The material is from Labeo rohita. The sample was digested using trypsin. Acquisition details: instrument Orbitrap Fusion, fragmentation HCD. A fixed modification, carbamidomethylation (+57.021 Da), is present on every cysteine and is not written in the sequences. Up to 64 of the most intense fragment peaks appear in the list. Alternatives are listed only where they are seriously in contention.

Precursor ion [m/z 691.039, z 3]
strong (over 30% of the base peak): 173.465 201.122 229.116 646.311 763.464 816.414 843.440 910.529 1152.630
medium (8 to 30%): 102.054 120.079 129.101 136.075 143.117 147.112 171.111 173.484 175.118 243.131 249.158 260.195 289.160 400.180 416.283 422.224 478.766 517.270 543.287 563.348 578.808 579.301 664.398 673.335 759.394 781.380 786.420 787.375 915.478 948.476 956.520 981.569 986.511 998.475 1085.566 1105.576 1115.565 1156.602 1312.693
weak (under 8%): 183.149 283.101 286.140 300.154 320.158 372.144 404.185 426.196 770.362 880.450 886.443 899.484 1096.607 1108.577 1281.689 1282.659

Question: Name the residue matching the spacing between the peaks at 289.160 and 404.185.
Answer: That is a gap of 115.025, so it matches aspartate (D) (residue mass 115.027).

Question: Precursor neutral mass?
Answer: A neutral mass of 2070.095 Da follows from (m/z − 1.00728) × 3.

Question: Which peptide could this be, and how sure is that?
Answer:
1) RPFTGNLGLEAVGIELDNR, probability 0.99

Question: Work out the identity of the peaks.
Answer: 102.054: immonium E, 120.079: immonium F, 143.117: internal LG-CO, 171.111: internal LG, 175.118: y1, 243.131: internal LE, 289.160: y2, 300.154: internal GLE, 404.185: y3, 422.224: b8++, 478.766: b9++, 517.270: y4, 543.287: b10++, 578.808: b11++, 646.311: y5, 673.335: b6, 759.394: y6, 786.420: b7, 816.414: y7, 843.440: b8, 915.478: y8, 956.520: b9, 986.511: y9, 1085.566: b10, 1115.565: y10, 1156.602: b11, 1312.693: b13
Likely interfering peptide: VEGNAFVTFGVIK, charge 2, m/z 690.88; its peaks: 147.112: y1, 229.116: b2, 260.195: y2, 286.140: b3, 400.180: b4, 416.283: y4, 563.348: y5, 664.398: y6, 763.464: y7, 910.529: y8, 981.569: y9, 1152.630: y11